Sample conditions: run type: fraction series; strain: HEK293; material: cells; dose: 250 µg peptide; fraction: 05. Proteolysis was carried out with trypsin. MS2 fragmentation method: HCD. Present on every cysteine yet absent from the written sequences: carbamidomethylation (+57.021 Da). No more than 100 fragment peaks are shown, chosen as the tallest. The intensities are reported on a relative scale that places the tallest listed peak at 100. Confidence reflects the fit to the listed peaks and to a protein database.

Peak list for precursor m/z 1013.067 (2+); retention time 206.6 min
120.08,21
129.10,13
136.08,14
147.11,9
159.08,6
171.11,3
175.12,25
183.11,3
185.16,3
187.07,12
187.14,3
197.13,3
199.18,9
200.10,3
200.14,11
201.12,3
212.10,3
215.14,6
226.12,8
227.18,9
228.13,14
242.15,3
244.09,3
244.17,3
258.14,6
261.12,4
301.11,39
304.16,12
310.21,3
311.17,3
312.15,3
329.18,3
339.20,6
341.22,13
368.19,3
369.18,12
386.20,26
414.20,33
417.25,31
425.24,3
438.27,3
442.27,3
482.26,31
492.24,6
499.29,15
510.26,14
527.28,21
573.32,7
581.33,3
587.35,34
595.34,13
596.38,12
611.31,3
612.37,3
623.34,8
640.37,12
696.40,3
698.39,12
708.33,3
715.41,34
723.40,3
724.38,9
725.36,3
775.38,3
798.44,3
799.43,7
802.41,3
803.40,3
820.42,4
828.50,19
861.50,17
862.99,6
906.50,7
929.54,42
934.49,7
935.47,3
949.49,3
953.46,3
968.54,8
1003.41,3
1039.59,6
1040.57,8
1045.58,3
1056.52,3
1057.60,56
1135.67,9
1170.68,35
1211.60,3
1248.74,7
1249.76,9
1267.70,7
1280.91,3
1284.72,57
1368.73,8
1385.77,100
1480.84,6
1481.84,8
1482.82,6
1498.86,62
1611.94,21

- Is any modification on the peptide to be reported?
  Yes, the peptide bears deamidation on Q2.

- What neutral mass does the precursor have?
  2024.119 Da, obtained as 2 × (m/z − 1.00728).

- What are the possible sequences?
  GQ(+0.98)NLLLTNLQTIQGILER
Conf.: very likely, 95%
Close rivals: GQN(+0.98)LLLTNLQTIQGILER - long shot, 5%
The site of the modification is ambiguous.

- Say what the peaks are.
  - y(1), 175.12
- y(2), 304.16
- y(3), 417.25
- y(5), 587.35
- y(6), 715.41
- y(7), 828.50
- y(8), 929.54
- y(9), 1057.60
- y(10), 1170.68
- y(11), 1284.72
- y(12), 1385.77
- y(13), 1498.86
- y(14), 1611.94
- b(2), 187.07
- b(3), 301.11
- b(4), 414.20
- b(5), 527.28
- b(6), 640.37
- b(9), 968.54
- y(9)-H2O, 1039.59
- y(9)-NH3, 1040.57
- y(11)-NH3, 1267.70
- y(13)-H2O, 1480.84
- y(13)-NH3, 1481.84
- b(5)-NH3, 510.26
- b(6)-NH3, 623.34
- b(7)-H2O, 723.40
- b(7)-NH3, 724.38
- a(2), 159.08
- a(4), 386.20
- a(5), 499.29
- a(6), 612.37
- internal GI, 171.11
- internal LT-CO, 187.14
- internal LT-H2O, 197.13
- internal LL-CO, 199.18
- internal NL-CO, 200.14
- internal LT, 215.14
- internal LL, 227.18
- internal NL, 228.13
- internal LQ, 242.15
- internal Q(+0.98)N, 244.09
- internal LTN-H2O, 311.17
- internal LTN, 329.18
- internal NLL, 341.22
- internal LLTN, 442.27